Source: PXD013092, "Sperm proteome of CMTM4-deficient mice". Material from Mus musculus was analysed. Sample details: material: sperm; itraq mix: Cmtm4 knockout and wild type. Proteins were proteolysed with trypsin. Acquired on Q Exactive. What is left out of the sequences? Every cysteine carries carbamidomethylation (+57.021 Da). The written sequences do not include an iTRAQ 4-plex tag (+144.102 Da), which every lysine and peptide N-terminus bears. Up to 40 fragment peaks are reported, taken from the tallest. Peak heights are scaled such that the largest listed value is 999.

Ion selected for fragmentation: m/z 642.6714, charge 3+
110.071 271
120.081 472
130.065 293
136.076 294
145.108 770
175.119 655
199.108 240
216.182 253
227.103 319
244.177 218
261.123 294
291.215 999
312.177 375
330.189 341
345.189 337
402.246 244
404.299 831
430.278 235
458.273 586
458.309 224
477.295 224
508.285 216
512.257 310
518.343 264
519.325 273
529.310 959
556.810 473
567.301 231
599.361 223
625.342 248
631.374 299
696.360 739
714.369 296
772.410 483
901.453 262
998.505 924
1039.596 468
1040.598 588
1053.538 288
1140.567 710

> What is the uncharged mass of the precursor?
The expression (m/z − 1.00728) × 3 evaluates to 1924.992 Da.

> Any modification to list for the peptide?
No.

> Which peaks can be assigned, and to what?
110.071,H immonium
120.081,F immonium
145.108,tag ion
175.119,y1
312.177,y2
330.189,b2
512.257,y4
625.342,y5
696.360,b5-H2O
714.369,b5
772.410,y6
901.453,y7
998.505,y8

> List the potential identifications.
1. NAPWTLTPEFLAEHR (prob. 99%)

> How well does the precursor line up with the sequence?
The theoretical value, m/z 642.6712, yields a relative error of +0.3 ppm.

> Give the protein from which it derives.
Choline-phosphate cytidylyltransferase A (Pcyt1a, P49586), residues 148 to 162.